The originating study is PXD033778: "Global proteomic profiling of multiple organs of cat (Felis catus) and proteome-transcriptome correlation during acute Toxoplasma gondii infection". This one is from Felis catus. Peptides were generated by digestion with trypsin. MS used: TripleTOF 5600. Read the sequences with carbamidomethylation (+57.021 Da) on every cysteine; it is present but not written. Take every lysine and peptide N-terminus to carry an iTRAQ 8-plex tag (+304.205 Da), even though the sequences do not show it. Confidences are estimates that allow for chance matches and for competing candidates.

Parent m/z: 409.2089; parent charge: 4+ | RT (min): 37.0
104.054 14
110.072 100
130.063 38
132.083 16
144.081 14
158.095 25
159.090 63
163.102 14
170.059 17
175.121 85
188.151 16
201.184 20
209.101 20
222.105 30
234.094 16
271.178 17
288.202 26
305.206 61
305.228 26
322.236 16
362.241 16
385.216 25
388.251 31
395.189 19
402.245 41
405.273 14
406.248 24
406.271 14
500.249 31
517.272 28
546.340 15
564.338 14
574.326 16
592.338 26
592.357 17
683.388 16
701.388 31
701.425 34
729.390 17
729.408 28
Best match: TWHAWMDNIR
Match confidence: high
Modifications: only the fixed ones | Molecular formula: C67[13C]7H108N21[15N]O18S | Monoisotopic mass: 1632.8138 Da | Species: Felis catus | Precursor neutral mass: 1632.806 Da
Peak annotations: 175.12 -> y1, 288.20 -> y2, 402.25 -> y3, 517.27 -> y4, 592.34 -> b2, 158.10 -> y1-NH3, 271.18 -> y2-NH3, 385.22 -> y3-NH3, 500.25 -> y4-NH3, 574.33 -> b2-H2O, 564.34 -> a2, 209.10 -> internal-HA, 104.05 -> immonium M, 110.07 -> immonium H, 159.09 -> immonium W